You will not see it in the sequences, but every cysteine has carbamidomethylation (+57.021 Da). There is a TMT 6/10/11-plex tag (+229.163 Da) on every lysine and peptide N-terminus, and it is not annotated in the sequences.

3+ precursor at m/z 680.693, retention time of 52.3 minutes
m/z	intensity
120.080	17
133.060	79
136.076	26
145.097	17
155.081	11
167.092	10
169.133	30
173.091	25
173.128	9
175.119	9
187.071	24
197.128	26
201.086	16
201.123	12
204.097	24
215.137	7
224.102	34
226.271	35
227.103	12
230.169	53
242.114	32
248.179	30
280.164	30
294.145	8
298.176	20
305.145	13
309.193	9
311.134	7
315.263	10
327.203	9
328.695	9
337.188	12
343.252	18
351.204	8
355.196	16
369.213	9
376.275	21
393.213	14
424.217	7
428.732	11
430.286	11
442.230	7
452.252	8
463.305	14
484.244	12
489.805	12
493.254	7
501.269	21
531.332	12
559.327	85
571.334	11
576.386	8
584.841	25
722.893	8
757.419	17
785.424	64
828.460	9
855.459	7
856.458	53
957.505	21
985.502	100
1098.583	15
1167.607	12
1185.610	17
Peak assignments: 133.060: y1 +N; 204.097: y2 +A; 305.145: y3 +T; 501.269: y5 +PV; 855.459: y9; 343.252: b1 +I; 430.286: b2 +S; 559.327: b3 +E; 785.424: b5 +PE; 856.458: b6 +A; 985.502: b7 +E; 1098.583: b8 +I; 1185.610: b9 +S; 187.071: y2-NH3; 484.244: y5-NH3; 1167.607: b9-H2O; 315.263: a1; 531.332: a3; 828.460: a6; 957.505: a7; 145.097: int. TA-CO; 155.081: int. PG; 169.133: int. PV-CO; 173.091: int. TA; 173.128: int. IS-CO; 197.128: int. PV; 201.086: int. EA; 201.123: int. IS; 224.102: int. SPG-H2O; 227.103: int. EP; 242.114: int. SPG; 280.164: int. ISP-H2O; 298.176: int. ISP; 355.196: int. ISPG; 369.213: int. PVTA; 452.252: int. PGSLP; 230.169: intact tag
Possible peptides:
* ISEPEAEISPGSLPVTAN, very strong
Explained intensity: 73%
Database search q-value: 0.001
Measured neutral mass: 2039.057 Da
Peptide ends: one end was not made by the enzyme
Order not shown by the fragments: P4-E5, P10-L13, P14-V15

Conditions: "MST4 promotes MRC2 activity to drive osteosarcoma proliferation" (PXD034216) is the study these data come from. Taxonomy: Homo sapiens. Conditions of this sample: strain: SaOS-2; material: osteosarcoma cells; tmt mix: MST4 overexpression and empty vector control, three replicates each. Cleaved with trypsin. Note that the data were acquired on Orbitrap Fusion with HCD fragmentation.